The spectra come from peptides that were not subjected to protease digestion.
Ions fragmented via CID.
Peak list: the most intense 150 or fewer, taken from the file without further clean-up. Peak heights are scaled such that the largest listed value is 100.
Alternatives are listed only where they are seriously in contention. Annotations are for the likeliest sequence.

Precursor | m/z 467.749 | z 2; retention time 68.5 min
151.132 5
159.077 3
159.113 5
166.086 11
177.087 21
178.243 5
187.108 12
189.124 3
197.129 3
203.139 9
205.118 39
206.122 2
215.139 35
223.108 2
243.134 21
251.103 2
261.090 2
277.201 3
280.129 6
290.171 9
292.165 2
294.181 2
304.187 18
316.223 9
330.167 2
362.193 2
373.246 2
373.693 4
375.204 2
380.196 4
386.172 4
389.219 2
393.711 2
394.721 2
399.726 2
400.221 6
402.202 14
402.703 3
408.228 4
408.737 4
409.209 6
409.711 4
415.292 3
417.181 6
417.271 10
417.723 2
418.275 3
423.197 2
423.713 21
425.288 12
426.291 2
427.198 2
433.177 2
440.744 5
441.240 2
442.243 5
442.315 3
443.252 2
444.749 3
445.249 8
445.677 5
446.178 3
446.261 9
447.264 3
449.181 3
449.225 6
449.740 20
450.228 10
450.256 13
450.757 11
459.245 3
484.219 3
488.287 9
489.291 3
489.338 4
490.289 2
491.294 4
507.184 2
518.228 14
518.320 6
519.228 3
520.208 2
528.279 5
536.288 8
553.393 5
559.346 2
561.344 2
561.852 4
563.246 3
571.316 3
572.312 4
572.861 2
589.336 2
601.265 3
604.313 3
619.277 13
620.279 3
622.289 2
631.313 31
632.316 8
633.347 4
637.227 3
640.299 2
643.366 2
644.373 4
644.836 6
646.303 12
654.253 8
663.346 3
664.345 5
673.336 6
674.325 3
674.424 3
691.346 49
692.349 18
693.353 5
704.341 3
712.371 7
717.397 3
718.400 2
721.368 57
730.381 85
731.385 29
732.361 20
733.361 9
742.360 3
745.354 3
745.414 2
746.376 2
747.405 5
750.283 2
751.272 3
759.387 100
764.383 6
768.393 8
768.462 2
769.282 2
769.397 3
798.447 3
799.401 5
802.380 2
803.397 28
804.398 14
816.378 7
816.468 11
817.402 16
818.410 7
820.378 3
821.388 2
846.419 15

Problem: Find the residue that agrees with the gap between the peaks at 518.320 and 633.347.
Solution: Difference 115.027, in line with aspartate (D) (residue mass 115.027).

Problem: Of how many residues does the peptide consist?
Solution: Length: 9 residues.

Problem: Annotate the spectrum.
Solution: 205.118 = y2 +SV; 304.187 = y3 +V; 417.271 = y4 +L; 518.320 = y5 +T; 633.347 = y6 +D; 764.383 = y7 +M; 417.181 = b4; 518.228 = b5 +T; 631.313 = b6 +L; 730.381 = b7 +V; 187.108 = y2-H2O; 746.376 = y7-H2O; 712.371 = b7-H2O; 799.401 = b8-H2O; 330.167 = int(DTL); 206.122 = y2 iso1; 418.275 = y4 iso1; 519.228 = b5 iso1; 632.316 = b6 iso1; 731.385 = b7 iso1

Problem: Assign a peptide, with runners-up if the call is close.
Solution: AVMDTLVSV
Confidence in the match: 99%
Other contenders: none close